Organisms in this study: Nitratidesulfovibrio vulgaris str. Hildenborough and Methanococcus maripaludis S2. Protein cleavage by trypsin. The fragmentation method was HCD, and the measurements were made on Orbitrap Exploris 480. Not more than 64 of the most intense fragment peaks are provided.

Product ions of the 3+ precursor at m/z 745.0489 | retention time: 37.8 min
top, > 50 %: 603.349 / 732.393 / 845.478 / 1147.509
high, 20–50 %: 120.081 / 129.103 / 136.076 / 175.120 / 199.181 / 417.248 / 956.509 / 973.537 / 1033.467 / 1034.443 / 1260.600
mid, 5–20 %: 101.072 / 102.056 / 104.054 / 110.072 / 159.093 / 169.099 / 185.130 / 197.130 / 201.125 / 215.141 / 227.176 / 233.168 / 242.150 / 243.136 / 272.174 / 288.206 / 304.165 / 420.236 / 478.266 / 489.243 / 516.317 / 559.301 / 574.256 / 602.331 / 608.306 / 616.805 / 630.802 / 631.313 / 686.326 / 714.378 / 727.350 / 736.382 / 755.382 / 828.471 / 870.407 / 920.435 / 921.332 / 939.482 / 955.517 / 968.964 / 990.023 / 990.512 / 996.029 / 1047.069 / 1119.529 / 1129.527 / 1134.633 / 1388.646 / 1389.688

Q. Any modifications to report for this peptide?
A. No modification to report.

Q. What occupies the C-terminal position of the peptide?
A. R (arginine).

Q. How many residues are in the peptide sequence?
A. The peptide has 18 residues.

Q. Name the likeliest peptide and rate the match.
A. IIEDHFDYNLQLESVLER - almost certain, 99%

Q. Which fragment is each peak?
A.
immonium Q	101.072
immonium E	102.056
immonium H	110.072
immonium F	120.081
immonium Y	136.076
y1	175.120
a2	199.181
IE-28 internal	215.141
b2	227.176
LQ internal	242.150
IE internal	243.136
y2	304.165
y3	417.248
y8-18^2	478.266
y4	516.317
b9^2	574.256
y5	603.349
b5	608.306
b10^2	630.802
y6-18	714.378
y6	732.393
b6	755.382
y7	845.478
b7	870.407
y8-18	955.517
y8-17	956.509
y8	973.537
b8	1033.467
b9	1147.509
b10	1260.600
b11	1388.646

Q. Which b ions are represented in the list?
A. b2, b5, b6, b7, b8, b9, b10 and b11.